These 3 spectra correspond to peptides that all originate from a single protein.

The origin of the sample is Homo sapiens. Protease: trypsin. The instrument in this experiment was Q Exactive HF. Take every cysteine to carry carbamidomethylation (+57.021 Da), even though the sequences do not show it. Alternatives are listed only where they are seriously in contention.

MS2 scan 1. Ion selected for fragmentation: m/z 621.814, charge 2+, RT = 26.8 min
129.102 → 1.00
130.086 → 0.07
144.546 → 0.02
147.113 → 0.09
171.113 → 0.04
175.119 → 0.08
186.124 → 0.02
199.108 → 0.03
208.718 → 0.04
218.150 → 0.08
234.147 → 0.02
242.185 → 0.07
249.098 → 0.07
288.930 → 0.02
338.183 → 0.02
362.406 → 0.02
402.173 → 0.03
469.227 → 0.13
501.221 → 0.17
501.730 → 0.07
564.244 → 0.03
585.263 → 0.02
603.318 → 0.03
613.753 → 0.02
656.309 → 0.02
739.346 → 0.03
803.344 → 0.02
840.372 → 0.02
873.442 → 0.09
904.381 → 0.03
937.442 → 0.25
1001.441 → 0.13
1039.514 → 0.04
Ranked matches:
* LKPTM(+15.99)AFM(+15.99)SGK, probability 99%
What each peak is:
129.102 → 1.00 "y1-H2O"
130.086 → 0.07 "y1-NH3"
144.546 → 0.02 "?"
147.113 → 0.09 "y1"
171.113 → 0.04 "?"
175.119 → 0.08 "?"
186.124 → 0.02 "y2-H2O"
199.108 → 0.03 "?"
208.718 → 0.04 "?"
218.150 → 0.08 "?"
234.147 → 0.02 "?"
242.185 → 0.07 "b2"
249.098 → 0.07 "?"
288.930 → 0.02 "?"
338.183 → 0.02 "?"
362.406 → 0.02 "?"
402.173 → 0.03 "y7²⁺"
469.227 → 0.13 "y9-CH4SO²⁺"
501.221 → 0.17 "y9²⁺"
501.730 → 0.07 "?"
564.244 → 0.03 "PTM(+15.99)AF internal"
585.263 → 0.02 "y5"
603.318 → 0.03 "?"
613.753 → 0.02 "?"
656.309 → 0.02 "y6"
739.346 → 0.03 "y7-CH4SO"
803.344 → 0.02 "y7"
840.372 → 0.02 "?"
873.442 → 0.09 "?"
904.381 → 0.03 "y8"
937.442 → 0.25 "y9-CH4SO"
1001.441 → 0.13 "y9"
1039.514 → 0.04 "b9"

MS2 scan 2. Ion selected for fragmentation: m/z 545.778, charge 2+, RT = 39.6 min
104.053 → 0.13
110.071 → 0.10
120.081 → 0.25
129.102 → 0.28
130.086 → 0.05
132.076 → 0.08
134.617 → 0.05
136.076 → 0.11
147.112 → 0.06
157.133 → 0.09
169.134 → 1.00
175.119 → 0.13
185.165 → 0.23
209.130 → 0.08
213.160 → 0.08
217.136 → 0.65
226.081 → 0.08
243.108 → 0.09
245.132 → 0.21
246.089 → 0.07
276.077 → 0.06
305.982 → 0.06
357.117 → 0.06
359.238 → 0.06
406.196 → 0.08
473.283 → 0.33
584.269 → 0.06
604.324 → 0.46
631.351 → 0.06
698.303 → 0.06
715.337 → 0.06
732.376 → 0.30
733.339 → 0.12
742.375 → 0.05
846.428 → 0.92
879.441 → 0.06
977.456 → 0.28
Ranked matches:
* LMNQMNARL, probability 99%
What each peak is:
104.053 → 0.13 "immonium M"
110.071 → 0.10 "?"
120.081 → 0.25 "?"
129.102 → 0.28 "?"
130.086 → 0.05 "?"
132.076 → 0.08 "?"
134.617 → 0.05 "?"
136.076 → 0.11 "?"
147.112 → 0.06 "?"
157.133 → 0.09 "?"
169.134 → 1.00 "?"
175.119 → 0.13 "?"
185.165 → 0.23 "?"
209.130 → 0.08 "?"
213.160 → 0.08 "?"
217.136 → 0.65 "a2"
226.081 → 0.08 "?"
243.108 → 0.09 "NQ internal"
245.132 → 0.21 "b2"
246.089 → 0.07 "MN internal"
276.077 → 0.06 "?"
305.982 → 0.06 "?"
357.117 → 0.06 "?"
359.238 → 0.06 "y3"
406.196 → 0.08 "?"
473.283 → 0.33 "y4"
584.269 → 0.06 "?"
604.324 → 0.46 "y5"
631.351 → 0.06 "?"
698.303 → 0.06 "?"
715.337 → 0.06 "?"
732.376 → 0.30 "y6"
733.339 → 0.12 "?"
742.375 → 0.05 "?"
846.428 → 0.92 "y7"
879.441 → 0.06 "?"
977.456 → 0.28 "y8"

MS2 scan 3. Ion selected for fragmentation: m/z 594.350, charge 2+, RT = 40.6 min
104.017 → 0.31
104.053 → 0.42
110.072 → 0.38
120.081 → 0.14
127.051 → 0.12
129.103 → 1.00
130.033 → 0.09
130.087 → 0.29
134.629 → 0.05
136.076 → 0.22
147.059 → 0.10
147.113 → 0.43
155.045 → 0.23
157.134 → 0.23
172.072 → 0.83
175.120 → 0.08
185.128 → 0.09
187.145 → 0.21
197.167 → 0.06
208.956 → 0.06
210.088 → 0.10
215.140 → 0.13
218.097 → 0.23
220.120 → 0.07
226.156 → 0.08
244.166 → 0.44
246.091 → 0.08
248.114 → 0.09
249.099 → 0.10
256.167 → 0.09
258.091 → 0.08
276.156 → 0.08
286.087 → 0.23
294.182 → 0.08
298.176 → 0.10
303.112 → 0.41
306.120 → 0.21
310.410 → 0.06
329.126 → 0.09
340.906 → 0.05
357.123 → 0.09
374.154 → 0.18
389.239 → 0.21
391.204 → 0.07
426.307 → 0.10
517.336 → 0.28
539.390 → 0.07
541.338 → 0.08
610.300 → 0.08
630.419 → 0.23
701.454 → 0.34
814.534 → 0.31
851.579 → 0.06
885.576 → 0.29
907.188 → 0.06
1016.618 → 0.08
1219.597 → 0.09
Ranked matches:
* GNMALAIKLEK, probability 90%
What each peak is:
104.017 → 0.31 "?"
104.053 → 0.42 "immonium M"
110.072 → 0.38 "?"
120.081 → 0.14 "?"
127.051 → 0.12 "?"
129.103 → 1.00 "y1-H2O"
130.033 → 0.09 "?"
130.087 → 0.29 "y1-NH3"
134.629 → 0.05 "?"
136.076 → 0.22 "?"
147.059 → 0.10 "?"
147.113 → 0.43 "y1"
155.045 → 0.23 "b2-NH3"
157.134 → 0.23 "AL-CO internal"
172.072 → 0.83 "b2"
175.120 → 0.08 "?"
185.128 → 0.09 "AL internal"
187.145 → 0.21 "?"
197.167 → 0.06 "?"
208.956 → 0.06 "?"
210.088 → 0.10 "?"
215.140 → 0.13 "?"
218.097 → 0.23 "NM-CO internal"
220.120 → 0.07 "?"
226.156 → 0.08 "?"
244.166 → 0.44 "?"
246.091 → 0.08 "NM internal"
248.114 → 0.09 "?"
249.099 → 0.10 "?"
256.167 → 0.09 "ALA internal"
258.091 → 0.08 "?"
276.156 → 0.08 "y2"
286.087 → 0.23 "b3-NH3"
294.182 → 0.08 "?"
298.176 → 0.10 "?"
303.112 → 0.41 "b3"
306.120 → 0.21 "?"
310.410 → 0.06 "?"
329.126 → 0.09 "?"
340.906 → 0.05 "?"
357.123 → 0.09 "b4-NH3"
374.154 → 0.18 "b4"
389.239 → 0.21 "y3"
391.204 → 0.07 "?"
426.307 → 0.10 "LAIK internal"
517.336 → 0.28 "y4"
539.390 → 0.07 "?"
541.338 → 0.08 "?"
610.300 → 0.08 "?"
630.419 → 0.23 "y5"
701.454 → 0.34 "y6"
814.534 → 0.31 "y7"
851.579 → 0.06 "?"
885.576 → 0.29 "y8"
907.188 → 0.06 "?"
1016.618 → 0.08 "y9"
1219.597 → 0.09 "?"

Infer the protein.
Hydroxysteroid dehydrogenase-like protein 2 (HSDL2, Q6YN16).

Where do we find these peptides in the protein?
LKPTMAFMSGK (384-394), GNMALAIKLEK (399-409), LMNQMNARL (410-418).

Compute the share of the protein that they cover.
Coverage = 31/418 residues = 7%.